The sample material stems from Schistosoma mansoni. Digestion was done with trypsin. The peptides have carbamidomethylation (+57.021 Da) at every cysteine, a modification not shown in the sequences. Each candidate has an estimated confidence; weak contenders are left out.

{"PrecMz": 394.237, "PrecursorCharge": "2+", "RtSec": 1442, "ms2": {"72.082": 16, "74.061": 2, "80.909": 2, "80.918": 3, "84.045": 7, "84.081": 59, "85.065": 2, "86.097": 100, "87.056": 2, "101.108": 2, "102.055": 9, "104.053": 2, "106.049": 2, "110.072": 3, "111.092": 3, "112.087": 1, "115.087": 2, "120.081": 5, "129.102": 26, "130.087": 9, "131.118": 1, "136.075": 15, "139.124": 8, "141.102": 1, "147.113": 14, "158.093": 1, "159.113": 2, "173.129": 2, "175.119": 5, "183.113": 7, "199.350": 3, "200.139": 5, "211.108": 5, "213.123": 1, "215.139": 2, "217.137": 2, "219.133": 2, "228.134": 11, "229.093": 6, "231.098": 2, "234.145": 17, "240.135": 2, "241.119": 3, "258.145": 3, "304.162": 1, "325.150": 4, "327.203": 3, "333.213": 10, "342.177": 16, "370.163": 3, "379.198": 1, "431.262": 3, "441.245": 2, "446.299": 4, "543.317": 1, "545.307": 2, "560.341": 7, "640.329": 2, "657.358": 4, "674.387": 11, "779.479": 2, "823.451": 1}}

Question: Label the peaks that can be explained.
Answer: y1+ +K (147.113), y2+ +S (234.145), y3+ +V (333.213), y4+ +L (446.299), y5+ +N (560.341), y6+ +N (674.387), b2+ +LN (228.134), b3+ +N (342.177), y1-H2O+ (129.102), y1-NH3+ (130.087), y4-NH3++ (215.139), y5-NH3+ (543.317), y6-NH3+ (657.358), b2-NH3+ (211.108), b3-NH3+ (325.150), a2+ (200.139), internal NN (229.093), internal NLV (327.203), internal NNLV (441.245), Imm-V (72.082), Imm-K-NH3 (84.081), Imm-L/I (86.097), Imm-N (87.056), Imm-K (101.108)

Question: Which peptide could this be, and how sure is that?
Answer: LNNLVSK
How sure: secure

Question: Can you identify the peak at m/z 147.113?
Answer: m/z 147.113 is assigned as y1+, that is, the last residue (K), charge 1+.

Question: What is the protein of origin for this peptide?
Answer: Vesicle-associated membrane protein 7 (IMP25, Q26586), residues 155 to 161.

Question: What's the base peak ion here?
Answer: The signal at m/z 86.097 corresponds to Imm-L/I, namely the immonium ion of leucine or isoleucine.

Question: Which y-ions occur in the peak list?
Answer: y1, y2, y3, y4, y5 and y6.